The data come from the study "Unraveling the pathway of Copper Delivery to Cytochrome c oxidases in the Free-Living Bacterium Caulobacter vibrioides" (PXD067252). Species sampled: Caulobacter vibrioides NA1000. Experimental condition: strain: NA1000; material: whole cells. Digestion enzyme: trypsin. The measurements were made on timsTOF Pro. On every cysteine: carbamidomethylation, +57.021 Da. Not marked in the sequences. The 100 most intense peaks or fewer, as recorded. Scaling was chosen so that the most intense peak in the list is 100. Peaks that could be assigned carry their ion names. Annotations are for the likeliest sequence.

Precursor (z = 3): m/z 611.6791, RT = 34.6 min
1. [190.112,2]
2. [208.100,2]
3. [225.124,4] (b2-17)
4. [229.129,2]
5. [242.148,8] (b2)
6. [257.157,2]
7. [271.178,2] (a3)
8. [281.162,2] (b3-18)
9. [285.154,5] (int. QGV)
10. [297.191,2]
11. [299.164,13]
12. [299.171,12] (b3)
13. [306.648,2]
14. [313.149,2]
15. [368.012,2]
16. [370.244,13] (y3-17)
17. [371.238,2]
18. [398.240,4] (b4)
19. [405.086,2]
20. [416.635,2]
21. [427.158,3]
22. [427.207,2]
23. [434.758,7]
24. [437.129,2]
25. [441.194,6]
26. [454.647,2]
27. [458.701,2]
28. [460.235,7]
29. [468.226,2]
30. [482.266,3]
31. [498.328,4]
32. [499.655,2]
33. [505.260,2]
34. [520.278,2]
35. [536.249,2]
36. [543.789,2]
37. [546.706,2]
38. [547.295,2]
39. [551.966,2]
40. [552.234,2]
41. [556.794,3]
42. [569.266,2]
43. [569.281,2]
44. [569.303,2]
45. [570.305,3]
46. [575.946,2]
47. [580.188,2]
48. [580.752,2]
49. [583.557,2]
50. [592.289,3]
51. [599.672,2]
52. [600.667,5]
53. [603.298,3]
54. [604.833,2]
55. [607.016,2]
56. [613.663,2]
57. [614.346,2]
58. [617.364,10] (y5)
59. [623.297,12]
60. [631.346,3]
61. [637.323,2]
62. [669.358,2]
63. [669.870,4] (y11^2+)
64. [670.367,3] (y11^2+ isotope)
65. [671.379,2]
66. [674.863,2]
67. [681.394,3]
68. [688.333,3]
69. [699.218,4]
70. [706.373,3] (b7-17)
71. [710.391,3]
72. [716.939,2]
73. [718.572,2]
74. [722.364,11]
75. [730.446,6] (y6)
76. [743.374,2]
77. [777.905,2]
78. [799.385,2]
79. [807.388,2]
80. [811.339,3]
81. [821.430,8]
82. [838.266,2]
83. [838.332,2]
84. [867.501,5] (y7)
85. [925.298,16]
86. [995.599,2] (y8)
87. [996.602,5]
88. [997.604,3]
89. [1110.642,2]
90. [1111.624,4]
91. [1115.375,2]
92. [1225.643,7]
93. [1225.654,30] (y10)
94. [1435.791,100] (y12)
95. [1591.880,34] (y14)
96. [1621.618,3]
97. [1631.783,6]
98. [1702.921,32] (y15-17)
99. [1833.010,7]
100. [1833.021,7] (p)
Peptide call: LQGVPIN[Deamidated]DKHIETIVR (prob. 0.95)
Mods: deamidation on N7
Formula: C81H137N23O25
Theoretical neutral mass: 1832.0156 Da
Explained intensity: 52%
Bond coverage: 9 of 15